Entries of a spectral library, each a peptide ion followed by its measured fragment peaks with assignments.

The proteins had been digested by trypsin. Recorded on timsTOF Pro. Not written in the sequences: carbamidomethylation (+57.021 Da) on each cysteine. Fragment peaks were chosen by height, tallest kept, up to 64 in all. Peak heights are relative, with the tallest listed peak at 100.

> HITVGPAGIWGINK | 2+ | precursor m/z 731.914
<peaks>
  223.1536 5 a2
  244.1053 3
  251.1483 12 b2
  272.1234 3
  290.1604 4
  311.2021 3
  326.1697 7
  344.1831 3
  352.1969 9 b3
  368.2279 3
  374.2372 4 y3
  407.2392 3
  412.2458 2
  413.2536 3
  431.2602 9 y4
  434.2585 4
  451.2600 3 b4
  457.2139 3
  458.2109 5
  458.2559 3
  465.2449 3
  477.2126 2
  486.3036 3
  508.2841 11 b5
  516.7855 3 b10++
  517.2805 3
  524.1874 2
  582.3007 12 int(PAGIWG)
  596.3397 6
  600.3094 8 y5-NH3
  610.7852 3
  617.3398 29 y5
  640.3241 3
  643.2581 3
  654.3107 10
  676.3748 5 b7
  695.3860 3
  722.9060 11 p-H2O++
  724.3759 2
  752.4127 6
  787.4434 8 y7
  817.3757 7
  818.4888 4 a9
  839.4424 3
  846.4769 10 b9
  866.4427 3
  871.4650 4
  874.3907 27
  882.4994 11
  955.5428 4 y9
  956.5356 5
  987.4824 22
  995.5385 3 y10-NH3
  1012.5591 38 y10
  1032.5721 3 b10
  1034.5696 3
  1089.5856 10 b11
  1111.6195 8 y11
  1212.6770 19 y12
  1213.6812 23 y12 iso1
  1219.5741 7
  1325.7523 5 y13
  1445.8026 21
  1462.8124 100 p
</peaks>
Certainty: 99%

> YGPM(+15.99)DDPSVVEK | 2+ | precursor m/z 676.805
<peaks>
  258.1431 4 y2-H2O
  276.1546 4 y2
  318.1429 4 b3
  375.2228 13 y3
  394.1632 3
  394.1742 3
  422.1699 10
  472.2872 4
  475.1482 9 int(PM(+15.99)DD)
  486.2386 5
  491.2296 4
  496.2744 3
  509.1919 5
  512.2791 6
  513.2159 3
  524.2701 3
  534.1953 3
  556.2792 8
  574.2162 7
  578.2147 6
  579.3385 4
  613.2543 6
  621.3076 3
  627.2928 4
  628.4144 15
  631.2623 3
  635.7944 4
  640.3658 5 y6-H2O
  641.2247 5
  644.8050 7 p-CH4SO++
  645.3360 7
  658.3330 4
  658.3771 59 y6
  661.2396 3
  667.8413 9
  668.8008 5
  669.3039 6
  695.2307 21 b6
  756.4710 4
  757.4737 6
  758.3015 4
  773.4020 9 y7
  825.4708 5
  839.3816 4
  843.5007 18
  871.4120 6 y8-NH3
  871.4488 4
  879.3128 8 b8
  888.4313 27 y8
  930.5335 26
  961.3804 4
  971.4693 8 y9-CH4SO
  978.3876 12 b9
  1005.4814 3
  1035.4633 8 y9
  1059.5768 14
  1068.5175 24 y10-CH4SO
  1125.5498 7
  1132.5149 100 y10
  1156.6332 66
  1189.5405 36 y11
  1334.6686 17
  1351.6918 83
  1352.6007 41 p
</peaks>
Certainty: 99%

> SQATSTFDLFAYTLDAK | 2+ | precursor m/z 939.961
<peaks>
  287.1317 33 b3
  329.1417 18
  370.1706 9 b4-H2O
  371.1537 11 b4-NH3
  388.1797 40 b4
  388.1948 10
  429.2049 10
  440.1756 8
  446.2528 16 y4
  457.2008 31 b5-H2O
  472.2132 14
  475.2137 15 b5
  523.2515 11 int(FDLF)
  528.2610 12
  535.2514 11
  540.2421 12
  541.2197 11
  547.3087 54 y5
  558.2475 37 b6-H2O
  576.2601 19 b6
  592.2853 8
  624.2756 10
  658.3003 14
  687.3078 13
  692.3571 8 y6-H2O
  697.2839 9
  705.3170 22 b7-H2O
  710.3682 73 y6
  713.3328 9
  723.3328 15 b7
  737.3689 9 y13-H2O++
  738.3559 7
  764.3580 8
  781.4069 87 y7
  788.4016 10
  806.4092 11
  811.3405 7
  814.8964 24
  820.3453 11 b8-H2O
  832.4094 27 y15++
  838.3585 9 b8
  839.3600 13
  915.4162 10
  928.4748 96 y8
  933.4315 13 b9-H2O
  951.4427 18 b9
  973.5447 22
  1041.5551 27 y9
  1041.6019 13
  1064.5609 8
  1065.5554 10
  1156.5873 81 y10
  1169.5452 13 b11
  1303.6538 70 y11
  1387.6890 13 y12-NH3
  1404.6956 26 y12
  1491.7372 30 y13
  1645.8154 17 y15-H2O
  1663.8215 8 y15
  1825.8563 13
  1842.8853 51
  1860.9043 88
  1878.9037 100 p
  1880.9760 23
</peaks>
Certainty: 99%

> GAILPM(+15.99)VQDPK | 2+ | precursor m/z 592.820
<peaks>
  214.1516 3 a3
  219.1140 3
  227.1504 2
  244.1628 7 y2
  244.2142 2
  293.1731 2
  311.2048 2
  343.1592 3 int(VQD)
  344.1616 3 int(PM(+15.99)V)
  345.1628 5
  403.2276 3
  408.2219 4
  415.7030 2 y7++
  426.1944 4
  427.1570 2
  427.1985 4
  452.2343 3
  468.2456 3
  472.2197 7 int(PM(+15.99)VQ)
  487.2599 4 y4
  490.1994 5 int(M(+15.99)VQD)
  515.2559 3
  516.2858 2
  523.2510 32
  547.6932 2
  553.3286 5
  562.8016 2
  566.2911 6
  569.2288 5
  575.2571 2
  586.3185 10 y5
  587.2472 79 int(PM(+15.99)VQD)
  612.3278 3
  617.3331 3
  619.3249 4
  620.3067 3
  627.3228 2
  628.3245 3
  636.3419 5
  638.3367 2
  642.3238 6
  643.3448 5
  669.3510 4 y6-CH4SO
  679.3768 6
  696.3387 3
  700.3279 15
  703.3105 3
  704.3996 6
  733.3541 5 y6
  740.3940 2
  766.4071 77 y7-CH4SO
  776.3804 3
  802.4117 2
  803.3284 3
  813.3837 6 y7-NH3
  814.4118 3
  818.3621 2
  830.4064 100 y7
  830.4683 3
  879.4971 4 y8-CH4SO
  880.4888 3
  941.4675 3 b9
  943.4889 12 y8
  1056.4921 5
</peaks>
Certainty: 99%

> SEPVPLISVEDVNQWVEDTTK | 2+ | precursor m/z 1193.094
<peaks>
  314.1341 2 b3
  413.2044 2 b4
  593.2741 1 y5
  615.1350 1
  623.3440 2 b6
  736.4213 6 b7
  823.4597 1 b8
  904.5161 1 b9-H2O
  1120.5205 2 y9
  1184.5559 2
  1219.5957 1 y10
  1463.6598 2 y12
  1648.7570 1
  1972.9818 17 y17
  2169.0996 13 y19
  2359.8643 1
  2367.1567 5
  2385.1787 100 p
  2967.3408 2
  3581.7766 13
</peaks>
Certainty: 99%

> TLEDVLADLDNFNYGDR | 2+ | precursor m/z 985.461
<peaks>
  328.1890 3
  344.1433 5 int(EDV)
  344.1522 3
  344.1795 8 b3
  347.1656 16 y3
  358.1573 4 int(LED)
  411.2212 4
  427.1825 6
  429.2336 6
  441.1974 8 b4-H2O
  445.1942 3
  457.2270 6 int(LEDV)
  459.2068 48 b4
  510.2277 18 y4
  512.2701 7
  513.2501 6
  522.2549 3
  524.3036 5
  528.2659 6
  530.2802 30 a5
  540.2649 36 b5-H2O
  558.2754 73 b5
  570.3113 4
  572.2917 7
  611.3000 6
  624.2720 29 y5
  625.3281 6
  629.3120 11
  643.2936 4
  643.3267 8
  643.3660 10 a6
  653.3480 28 b6-H2O
  671.3589 58 b6
  696.3783 5
  704.3638 6
  714.4005 6 a7
  724.3842 22 b7-H2O
  742.3965 42 b7
  771.3400 21 y6
  839.4128 6 b8-H2O
  857.4233 30 b8
  870.3873 6
  885.3812 35 y7
  952.4999 6 b9-H2O
  970.5074 16 b9
  976.4498 18 p-H2O++
  1000.4089 54 y8
  1085.5332 6 b10
  1113.4929 37 y9
  1199.5775 3 b11
  1228.5198 67 y10
  1282.5321 4 y11-NH3
  1299.5580 82 y11
  1346.6461 3 b12
  1412.6410 55 y12
  1415.6564 4
  1511.7150 13 y13
  1626.7460 3 y14
  1738.7563 4 y15-NH3
  1755.7788 19 y15
  1933.8759 7
  1951.8914 38
  1969.0171 4
  1969.9097 100 p
</peaks>
Certainty: 99%